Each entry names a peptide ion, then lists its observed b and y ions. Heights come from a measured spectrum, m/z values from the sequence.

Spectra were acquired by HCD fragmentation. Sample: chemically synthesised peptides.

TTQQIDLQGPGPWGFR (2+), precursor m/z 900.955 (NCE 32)
175.119 10 y1
203.103 5 b2
322.187 5 y2
331.161 9 b3
379.209 22 y3
437.222 1 y8²⁺
459.220 28 b4
565.288 3 y4
572.304 8 b5
662.341 11 y5
687.331 6 b6
719.362 6 y6
800.415 4 b7
816.415 42 y7
873.437 100 y8
928.473 1 b8
1001.495 39 y9
1114.579 33 y10
1229.606 67 y11
1342.690 31 y12
1470.749 12 y13

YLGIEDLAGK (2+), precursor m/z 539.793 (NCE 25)
147.113 1 y1
204.134 4 y2
275.171 5 y3
277.155 60 b2
316.666 1 y6²⁺
334.176 14 b3
373.208 1 y7²⁺
388.255 4 y4
401.719 1 y8²⁺
447.260 2 b4
458.261 7 y9²⁺
503.282 4 y5
576.303 1 b5
632.325 16 y6
691.330 1 b6
745.409 5 y7
802.430 100 y8
804.414 1 b7
875.451 1 b8
915.515 8 y9
932.472 1 b9

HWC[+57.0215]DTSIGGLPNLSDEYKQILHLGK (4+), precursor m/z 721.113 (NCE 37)
147.113 16 y1
204.134 22 y2
317.218 39 y3
324.146 49 b2
350.629 7 b5²⁺
454.277 42 y4
484.176 11 b3
567.361 24 y5
585.653 12 y15³⁺
599.203 20 b4
680.445 9 y6
700.251 15 b5
715.886 7 y12²⁺
772.428 20 y13²⁺
787.283 51 b6
808.504 17 y7
829.449 20 y14²⁺
877.975 100 y15²⁺
900.367 9 b7
936.599 11 y8
991.539 11 y18²⁺
1014.410 52 b9
1127.494 7 b10
1228.705 19 y10
1343.732 9 y11
1430.764 18 y12

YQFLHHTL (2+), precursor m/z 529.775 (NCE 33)
132.102 4 y1
233.150 19 y2
254.137 2 y4²⁺
292.129 100 b2
310.679 2 y5²⁺
370.208 66 y3
384.214 7 y6²⁺
413.703 4 b6²⁺
439.198 14 b3
448.243 8 y7²⁺
464.227 8 b7²⁺
507.267 56 y4
552.282 2 b4
620.352 21 y5
689.341 10 b5
767.420 81 y6
826.399 6 b6
895.478 8 y7

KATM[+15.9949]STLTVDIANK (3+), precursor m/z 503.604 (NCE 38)
147.113 100 y1
200.139 16 b2
224.615 6 b4²⁺
261.156 80 y2
301.187 14 b3
318.655 6 b6²⁺
332.193 78 y3
425.721 5 b8²⁺
445.277 48 y4
448.222 20 b4
535.254 6 b5
560.304 79 y5
589.310 7 b11²⁺
636.302 28 b6
655.337 5 y12²⁺
659.372 37 y6
749.386 20 b7
760.420 39 y7
850.434 7 b8